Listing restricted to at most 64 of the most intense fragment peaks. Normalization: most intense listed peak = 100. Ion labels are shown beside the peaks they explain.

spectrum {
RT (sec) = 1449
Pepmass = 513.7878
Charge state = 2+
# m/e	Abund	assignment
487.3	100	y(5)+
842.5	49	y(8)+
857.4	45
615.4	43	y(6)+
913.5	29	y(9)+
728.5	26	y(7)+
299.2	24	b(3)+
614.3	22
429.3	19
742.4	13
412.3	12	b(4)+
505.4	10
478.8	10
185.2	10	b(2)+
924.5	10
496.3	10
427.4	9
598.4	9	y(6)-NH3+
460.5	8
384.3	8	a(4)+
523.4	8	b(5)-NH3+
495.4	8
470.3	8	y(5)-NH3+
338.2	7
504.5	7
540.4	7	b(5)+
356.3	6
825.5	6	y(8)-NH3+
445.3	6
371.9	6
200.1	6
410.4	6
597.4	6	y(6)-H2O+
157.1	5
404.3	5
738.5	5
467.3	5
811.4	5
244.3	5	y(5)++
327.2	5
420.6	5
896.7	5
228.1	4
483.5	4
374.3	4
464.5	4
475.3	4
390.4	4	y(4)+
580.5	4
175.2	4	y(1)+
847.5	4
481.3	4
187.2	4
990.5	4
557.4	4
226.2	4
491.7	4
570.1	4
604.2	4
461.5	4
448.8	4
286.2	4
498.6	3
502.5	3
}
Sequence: IANLQPGGTR (almost certain, 99%)
Modifications: none; Mass error: -0.7 ppm; Explained intensity: 52%; Cleavages seen: 7 of 9; Measured neutral mass: 1025.561 Da; Order not fixed by the main ion series: G7-T9

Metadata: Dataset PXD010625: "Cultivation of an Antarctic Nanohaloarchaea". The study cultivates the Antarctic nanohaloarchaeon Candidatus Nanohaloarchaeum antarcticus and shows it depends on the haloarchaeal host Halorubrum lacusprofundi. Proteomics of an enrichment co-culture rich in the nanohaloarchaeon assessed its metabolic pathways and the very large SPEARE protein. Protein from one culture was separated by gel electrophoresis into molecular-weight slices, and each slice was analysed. Sample conditions: run type: fraction series; organism: Candidatus Nanohaloarchaeum antarcticus with Halorubrum lacusprofundi (enrichment co-culture); material: cells (whole cell protein extract); extract: SDS-PAGE gel slice, in-gel trypsin digest; fraction: gel slice 95-175 kDa. Digestion enzyme: trypsin. Acquired on Orbitrap Fusion Lumos. Fragment m/z values are accurate only to about 0.5.